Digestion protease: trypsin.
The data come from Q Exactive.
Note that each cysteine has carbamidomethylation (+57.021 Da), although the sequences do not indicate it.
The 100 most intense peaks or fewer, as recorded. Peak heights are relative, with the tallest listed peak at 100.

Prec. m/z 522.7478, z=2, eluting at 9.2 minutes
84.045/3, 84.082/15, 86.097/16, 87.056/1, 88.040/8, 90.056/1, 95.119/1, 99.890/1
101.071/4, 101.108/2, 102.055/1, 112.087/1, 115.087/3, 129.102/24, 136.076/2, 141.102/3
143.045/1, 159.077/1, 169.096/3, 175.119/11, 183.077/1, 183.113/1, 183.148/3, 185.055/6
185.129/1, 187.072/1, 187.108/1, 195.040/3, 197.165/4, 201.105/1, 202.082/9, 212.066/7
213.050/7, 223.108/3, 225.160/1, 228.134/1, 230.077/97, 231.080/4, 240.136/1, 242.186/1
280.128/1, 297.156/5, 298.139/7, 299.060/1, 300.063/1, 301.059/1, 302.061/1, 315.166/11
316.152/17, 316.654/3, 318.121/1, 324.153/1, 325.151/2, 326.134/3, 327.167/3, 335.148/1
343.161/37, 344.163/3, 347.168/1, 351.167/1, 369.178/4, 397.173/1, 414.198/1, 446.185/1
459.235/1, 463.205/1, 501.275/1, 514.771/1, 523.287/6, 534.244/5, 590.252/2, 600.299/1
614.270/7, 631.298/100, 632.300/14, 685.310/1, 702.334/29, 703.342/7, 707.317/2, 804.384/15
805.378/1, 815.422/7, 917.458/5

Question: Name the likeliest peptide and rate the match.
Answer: DNLAPAQCR (confident, 99%)

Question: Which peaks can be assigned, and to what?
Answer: y5 (631.298), b2 (230.077), b3 (343.161), y6 (702.334), y5(2+) (316.152), imm. L/I (86.097), y5 iso1 (632.300), y1 (175.119), a3 (315.166), a2 (202.082), a1 (88.040), b2-H2O (212.066), y5-NH3 (614.270), y6 iso1 (703.342), y7 (815.422), b2-NH3 (213.050), int(PAQ) (297.156), y4 (534.244), b2 iso1 (231.080), imm. Q (101.071), b3 iso1 (344.163), int(AP) (169.096), int(AP-CO) (141.102), y5(2+) iso1 (316.654), imm. Q-NH3 (84.045), b3-NH3 (326.134), b3-H2O (325.151), y2 (335.148), b4 (414.198), int(LA) (185.129), imm. R-NH3 (112.087), y3 (463.205), y6-NH3 (685.310), imm. N (87.056), y3-NH3 (446.185), int(NL) (228.134), b4-NH3 (397.173), int(APA) (240.136), y2-NH3 (318.121)

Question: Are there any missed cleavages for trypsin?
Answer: None.

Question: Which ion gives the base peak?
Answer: At m/z 631.298: y5, corresponding to the last 5 residues (PAQCR), charge 1+.